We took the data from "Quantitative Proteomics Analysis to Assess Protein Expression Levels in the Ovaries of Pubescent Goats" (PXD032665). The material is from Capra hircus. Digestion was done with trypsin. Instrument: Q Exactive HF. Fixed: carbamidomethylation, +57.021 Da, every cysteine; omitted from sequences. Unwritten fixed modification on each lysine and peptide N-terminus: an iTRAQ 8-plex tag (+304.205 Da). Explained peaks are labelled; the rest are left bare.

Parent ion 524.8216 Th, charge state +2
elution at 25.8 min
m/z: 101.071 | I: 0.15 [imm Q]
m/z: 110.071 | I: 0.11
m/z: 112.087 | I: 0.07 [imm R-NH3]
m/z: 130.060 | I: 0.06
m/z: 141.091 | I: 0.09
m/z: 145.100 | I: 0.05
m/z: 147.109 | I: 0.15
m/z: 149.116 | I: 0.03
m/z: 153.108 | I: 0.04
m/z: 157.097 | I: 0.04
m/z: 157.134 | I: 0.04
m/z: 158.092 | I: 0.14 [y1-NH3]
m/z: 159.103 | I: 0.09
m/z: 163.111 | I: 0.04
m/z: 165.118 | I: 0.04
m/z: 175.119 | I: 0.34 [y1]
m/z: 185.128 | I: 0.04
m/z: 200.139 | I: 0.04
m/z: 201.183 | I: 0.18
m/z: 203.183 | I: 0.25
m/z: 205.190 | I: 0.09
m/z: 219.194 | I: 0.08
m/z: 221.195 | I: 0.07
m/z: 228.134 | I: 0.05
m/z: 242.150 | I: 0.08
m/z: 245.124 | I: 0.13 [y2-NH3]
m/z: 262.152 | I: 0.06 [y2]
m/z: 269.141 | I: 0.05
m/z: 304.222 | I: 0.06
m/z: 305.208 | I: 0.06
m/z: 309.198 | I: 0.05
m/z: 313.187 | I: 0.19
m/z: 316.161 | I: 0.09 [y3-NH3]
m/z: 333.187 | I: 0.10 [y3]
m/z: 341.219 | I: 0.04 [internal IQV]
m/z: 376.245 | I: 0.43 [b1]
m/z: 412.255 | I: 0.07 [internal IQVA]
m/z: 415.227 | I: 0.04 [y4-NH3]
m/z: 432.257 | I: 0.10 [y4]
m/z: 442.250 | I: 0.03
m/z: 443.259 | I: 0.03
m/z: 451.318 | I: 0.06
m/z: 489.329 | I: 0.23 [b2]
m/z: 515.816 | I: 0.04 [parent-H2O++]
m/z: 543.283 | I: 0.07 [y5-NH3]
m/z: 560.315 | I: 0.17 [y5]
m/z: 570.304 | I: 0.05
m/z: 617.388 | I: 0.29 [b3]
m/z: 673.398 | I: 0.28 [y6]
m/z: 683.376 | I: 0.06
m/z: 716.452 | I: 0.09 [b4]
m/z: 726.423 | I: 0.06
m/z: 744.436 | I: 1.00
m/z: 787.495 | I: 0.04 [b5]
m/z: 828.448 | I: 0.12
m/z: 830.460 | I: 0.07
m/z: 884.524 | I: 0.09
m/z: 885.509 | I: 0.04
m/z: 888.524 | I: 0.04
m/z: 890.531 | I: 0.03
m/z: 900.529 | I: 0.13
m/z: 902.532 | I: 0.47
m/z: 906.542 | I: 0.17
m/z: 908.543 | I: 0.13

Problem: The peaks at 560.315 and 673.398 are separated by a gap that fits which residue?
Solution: It works out to 113.083, which fits leucine or isoleucine (L/I) (residue mass 113.084).

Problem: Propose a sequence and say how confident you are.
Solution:
  AIQVASR 0.99

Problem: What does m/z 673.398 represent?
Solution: That peak, m/z 673.398, is y6: the last 6 residues (IQVASR), charge 1+.